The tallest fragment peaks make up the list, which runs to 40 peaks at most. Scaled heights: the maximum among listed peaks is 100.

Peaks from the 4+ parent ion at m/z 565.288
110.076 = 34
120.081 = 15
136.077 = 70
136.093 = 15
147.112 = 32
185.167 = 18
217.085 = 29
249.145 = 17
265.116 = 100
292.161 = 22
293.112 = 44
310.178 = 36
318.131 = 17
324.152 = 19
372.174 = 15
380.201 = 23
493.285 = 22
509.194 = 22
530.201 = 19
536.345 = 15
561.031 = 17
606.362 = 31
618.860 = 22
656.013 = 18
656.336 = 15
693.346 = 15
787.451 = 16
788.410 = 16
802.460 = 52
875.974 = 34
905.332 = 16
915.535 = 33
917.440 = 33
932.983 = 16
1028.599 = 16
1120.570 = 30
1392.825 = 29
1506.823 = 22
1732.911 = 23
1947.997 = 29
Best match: YETDENNGVAHLIEHLLYK, probability 0.99
Chemical formula: C101H152N26O33 | Protein match: Mitochondrial processing peptidase beta subunit (A0A0K0DW66) | Organism: Strongyloides stercoralis
Peaks accounted for:
110.076 = 34 <none>
120.081 = 15 <none>
136.077 = 70 <immonium Y>
136.093 = 15 <none>
147.112 = 32 <y1>
185.167 = 18 <none>
217.085 = 29 <none>
249.145 = 17 <none>
265.116 = 100 <a2>
292.161 = 22 <none>
293.112 = 44 <b2>
310.178 = 36 <y2>
318.131 = 17 <none>
324.152 = 19 <none>
372.174 = 15 <none>
380.201 = 23 <none>
493.285 = 22 <none>
509.194 = 22 <b4>
530.201 = 19 <none>
536.345 = 15 <y4>
561.031 = 17 <precursor-NH3^4>
606.362 = 31 <none>
618.860 = 22 <y10^2>
656.013 = 18 <y17^3>
656.336 = 15 <none>
693.346 = 15 <none>
787.451 = 16 <none>
788.410 = 16 <none>
802.460 = 52 <y6>
875.974 = 34 <none>
905.332 = 16 <b8-H2O>
915.535 = 33 <y7>
917.440 = 33 <none>
932.983 = 16 <y16^2>
1028.599 = 16 <y8>
1120.570 = 30 <none>
1392.825 = 29 <y12>
1506.823 = 22 <y13>
1732.911 = 23 <y15-NH3>
1947.997 = 29 <y17-H2O>

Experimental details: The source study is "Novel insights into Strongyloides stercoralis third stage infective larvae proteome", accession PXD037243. Organism(s): Strongyloides stercoralis. Experimental condition: material: infective third-stage larvae (iL3); time: 3 days agar plate culture; extract: RapiGest SF in TEAB lysate, tryptic digest. Digestion of the proteins employed trypsin. Instrument | TripleTOF 5600.